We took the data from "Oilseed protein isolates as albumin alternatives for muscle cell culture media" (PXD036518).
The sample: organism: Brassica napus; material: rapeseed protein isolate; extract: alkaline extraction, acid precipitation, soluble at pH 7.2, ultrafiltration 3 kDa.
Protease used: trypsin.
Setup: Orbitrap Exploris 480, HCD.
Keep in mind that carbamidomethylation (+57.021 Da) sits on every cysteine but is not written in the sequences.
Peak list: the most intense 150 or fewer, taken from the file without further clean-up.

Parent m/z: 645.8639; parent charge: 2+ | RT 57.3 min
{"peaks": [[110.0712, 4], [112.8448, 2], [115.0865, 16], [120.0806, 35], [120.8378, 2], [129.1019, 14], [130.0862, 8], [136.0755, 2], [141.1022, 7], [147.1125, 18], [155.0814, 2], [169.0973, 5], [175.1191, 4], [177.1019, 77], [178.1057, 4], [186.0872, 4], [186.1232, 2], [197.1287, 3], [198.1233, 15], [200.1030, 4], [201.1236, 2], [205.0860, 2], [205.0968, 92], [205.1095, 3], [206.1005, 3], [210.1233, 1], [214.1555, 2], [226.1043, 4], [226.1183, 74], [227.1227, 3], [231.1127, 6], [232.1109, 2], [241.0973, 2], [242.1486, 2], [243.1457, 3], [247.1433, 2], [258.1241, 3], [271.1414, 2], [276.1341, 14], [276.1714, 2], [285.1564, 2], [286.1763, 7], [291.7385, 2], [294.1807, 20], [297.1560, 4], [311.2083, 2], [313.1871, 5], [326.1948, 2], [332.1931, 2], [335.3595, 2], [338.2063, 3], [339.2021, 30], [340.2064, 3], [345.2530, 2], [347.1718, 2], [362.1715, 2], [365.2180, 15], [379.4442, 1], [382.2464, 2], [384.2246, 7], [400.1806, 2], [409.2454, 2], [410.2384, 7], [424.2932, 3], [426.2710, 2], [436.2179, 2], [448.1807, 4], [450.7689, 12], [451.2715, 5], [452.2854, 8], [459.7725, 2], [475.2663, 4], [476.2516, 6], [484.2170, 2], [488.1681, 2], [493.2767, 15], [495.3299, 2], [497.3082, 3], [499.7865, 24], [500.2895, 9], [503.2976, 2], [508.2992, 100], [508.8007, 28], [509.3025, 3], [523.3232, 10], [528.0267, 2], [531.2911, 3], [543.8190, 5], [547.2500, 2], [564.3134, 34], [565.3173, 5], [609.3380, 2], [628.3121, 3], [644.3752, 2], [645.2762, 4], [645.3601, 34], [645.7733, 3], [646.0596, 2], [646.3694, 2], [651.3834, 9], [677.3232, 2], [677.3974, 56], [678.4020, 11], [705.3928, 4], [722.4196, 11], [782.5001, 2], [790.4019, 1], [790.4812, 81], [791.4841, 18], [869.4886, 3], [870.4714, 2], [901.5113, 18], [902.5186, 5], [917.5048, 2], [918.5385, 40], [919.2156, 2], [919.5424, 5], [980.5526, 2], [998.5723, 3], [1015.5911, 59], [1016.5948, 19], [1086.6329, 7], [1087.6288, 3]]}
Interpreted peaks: y1 at 147.1125, y2 at 294.1807, y3 at 365.2180, y4 at 493.2767, y5 at 564.3134, y6 at 677.3974, y6^2 at 339.2021, y7 at 790.4812, y8 at 918.5385, y8^2 at 459.7725, y9 at 1015.5911, y9^2 at 508.2992, y10 at 1086.6329, y10^2 at 543.8190, b2 at 205.0968, b3 at 276.1341, y1-H2O at 129.1019, y1-NH3 at 130.0862, y2-H2O at 276.1714, y4-H2O at 475.2663, y4-NH3 at 476.2516, y8-NH3 at 901.5113, y9-NH3 at 998.5723, y9-NH3^2 at 499.7865, b3-H2O at 258.1241, b5-NH3 at 484.2170, a2 at 177.1019, int(AP-CO) at 141.1022, int(AP) at 169.0973, int(PQ-CO) at 198.1233, int(AQ) at 200.1030, int(QI-CO) at 214.1555, int(PQ) at 226.1183, int(QI) at 242.1486, int(AQA) at 271.1414, int(APQ) at 297.1560, int(LAQ) at 313.1871, int(QAF) at 347.1718, int(LAQA) at 384.2246, int(APQI) at 410.2384, int(QILA) at 426.2710, int(PQIL) at 452.2854, int(PQILA) at 523.3232, int(PQILAQ) at 651.3834, Imm-F at 120.0806, a2+i at 178.1057, b2+i at 206.1005, int(PQ)+i at 227.1227, y9-NH3^2+i at 500.2895, y9^2+i at 508.8007, y9^2+2i at 509.3025, y5+i at 565.3173, y6+i at 678.4020, y7+i at 791.4841, y8-NH3+i at 902.5186, y8+i at 919.5424, y9+i at 1016.5948, y10+i at 1087.6288
Ranking:
- GFAPQILAQAFK: 0.99
Chemical formula: C62H95N15O15 | Error: +0.0 ppm | Share of listed intensity explained: 82% | Bonds covered: 10 of 11 | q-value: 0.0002 | Neutral mass: 1289.713 Da | Cleavage: one end was not made by the enzyme | Residues whose order the peaks leave open: G1-F2